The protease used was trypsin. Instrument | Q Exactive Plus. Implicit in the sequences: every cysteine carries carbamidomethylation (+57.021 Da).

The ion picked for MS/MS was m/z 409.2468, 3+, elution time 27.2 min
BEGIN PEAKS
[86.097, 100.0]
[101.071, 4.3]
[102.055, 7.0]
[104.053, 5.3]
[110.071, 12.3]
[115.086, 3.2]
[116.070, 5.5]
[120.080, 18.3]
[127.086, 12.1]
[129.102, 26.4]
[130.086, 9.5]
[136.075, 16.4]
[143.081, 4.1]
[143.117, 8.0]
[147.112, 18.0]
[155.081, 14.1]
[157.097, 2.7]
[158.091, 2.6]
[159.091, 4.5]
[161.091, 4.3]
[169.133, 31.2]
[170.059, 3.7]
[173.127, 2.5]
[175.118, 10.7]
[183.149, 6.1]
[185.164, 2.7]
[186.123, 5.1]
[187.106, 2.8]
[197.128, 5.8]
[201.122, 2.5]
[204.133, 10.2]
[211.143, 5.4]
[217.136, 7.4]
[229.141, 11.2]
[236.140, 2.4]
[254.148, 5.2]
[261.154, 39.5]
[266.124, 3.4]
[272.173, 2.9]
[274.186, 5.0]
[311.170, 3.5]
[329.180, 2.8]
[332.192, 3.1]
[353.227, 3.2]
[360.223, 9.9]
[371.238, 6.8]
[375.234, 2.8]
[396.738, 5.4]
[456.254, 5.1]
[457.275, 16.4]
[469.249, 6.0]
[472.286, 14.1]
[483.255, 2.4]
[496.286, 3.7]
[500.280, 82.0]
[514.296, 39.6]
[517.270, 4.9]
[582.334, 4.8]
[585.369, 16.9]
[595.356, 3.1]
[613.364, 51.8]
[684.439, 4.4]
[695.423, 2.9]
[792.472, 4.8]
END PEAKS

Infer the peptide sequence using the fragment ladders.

Precursor m/z = 409.2468, charge = 3+, neutral mass = 1224.719 Da.

y ions read from the C-terminal end; the starting point is water plus a proton (19.018):
y1 147.112: +128.094 = K
y2 204.133: +57.021 = G
y3 261.154: +57.021 = G
y4 360.223: +99.069 = V
y5 457.275: +97.052 = P
y6 514.296: +57.021 = G
From the end of the y ladder to the whole peptide (MH+): 711.43 = a gap that this step does not resolve

b ladder as read from the N-terminus, with a proton (1.007) as the base:
b? 371.238: +370.231 = a gap that this step does not resolve
b? 500.280: +129.042 = E
b? 613.364: +113.084 = L/I

Across the two ladders, b 613.364 to the complement of y 514.296: 99.07 = V

These steps get as far as [370.231 Da]ELVGPVGGK, leaving the gaps open. Each L may be isoleucine.

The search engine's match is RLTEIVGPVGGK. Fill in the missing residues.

370.231 = RLT (calculated 370.233)
Peptide mass: 1224.719 Da (calculated).

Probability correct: 0.99
Fragment assignments: {"imm. L/I": 86.097, "b4": 500.280, "b5": 613.364, "y6": 514.296, "y3": 261.154, "int(PV-CO)": 169.133, "y1-H2O": 129.102, "y1": 147.112, "a5": 585.369, "y5": 457.275, "a4": 472.286, "int(GP)": 155.081, "b2-NH3(2+)": 127.086, "y5(2+)": 229.141, "y2": 204.133, "y4": 360.223, "y1-NH3": 130.086, "imm. E": 102.055, "b3": 371.238, "int(PV)": 197.128, "int(VGP)": 254.148, "b3(2+)": 186.123, "int(GPVG)": 311.170, "b3-H2O": 353.227, "b5-H2O": 595.356, "y2-NH3": 187.106, "int(VG)": 157.097, "b4-NH3": 483.255}